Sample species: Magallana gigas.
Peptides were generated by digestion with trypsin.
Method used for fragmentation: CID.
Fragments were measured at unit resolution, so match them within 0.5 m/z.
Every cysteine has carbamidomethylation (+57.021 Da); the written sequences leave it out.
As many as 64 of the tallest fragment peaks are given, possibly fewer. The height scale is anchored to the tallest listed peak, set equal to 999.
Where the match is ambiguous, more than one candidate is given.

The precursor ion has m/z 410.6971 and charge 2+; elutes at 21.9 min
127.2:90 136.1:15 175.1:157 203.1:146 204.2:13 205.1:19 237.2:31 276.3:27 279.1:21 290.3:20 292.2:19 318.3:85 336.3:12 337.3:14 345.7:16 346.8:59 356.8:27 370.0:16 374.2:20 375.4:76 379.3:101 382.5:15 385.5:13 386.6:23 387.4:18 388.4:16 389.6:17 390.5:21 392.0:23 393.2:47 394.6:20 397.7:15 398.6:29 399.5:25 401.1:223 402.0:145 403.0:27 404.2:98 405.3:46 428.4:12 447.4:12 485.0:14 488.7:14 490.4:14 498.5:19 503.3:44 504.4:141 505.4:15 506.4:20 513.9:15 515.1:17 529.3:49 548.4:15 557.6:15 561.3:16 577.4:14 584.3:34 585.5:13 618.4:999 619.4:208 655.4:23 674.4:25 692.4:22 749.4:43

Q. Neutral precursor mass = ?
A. Multiplying (m/z − 1.00728) by 2 gives a neutral mass of 819.380 Da.

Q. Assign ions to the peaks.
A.
503.3  y4
618.4  y5 +D
749.4  y6 +M
375.4  y6^2+
203.1  b2 +AM
318.3  b3 +D
674.4  b6 +ENL
175.1  a2
290.3  a3
619.4  y5 isotope

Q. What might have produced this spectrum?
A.
1. AMDENLK, 98%

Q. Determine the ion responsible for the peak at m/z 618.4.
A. m/z 618.4 represents y5, namely the last 5 residues (DENLK), charge 1+.

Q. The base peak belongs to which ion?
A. The peak at m/z 618.4 is assigned to y5, which represents the last 5 residues (DENLK), charge 1+.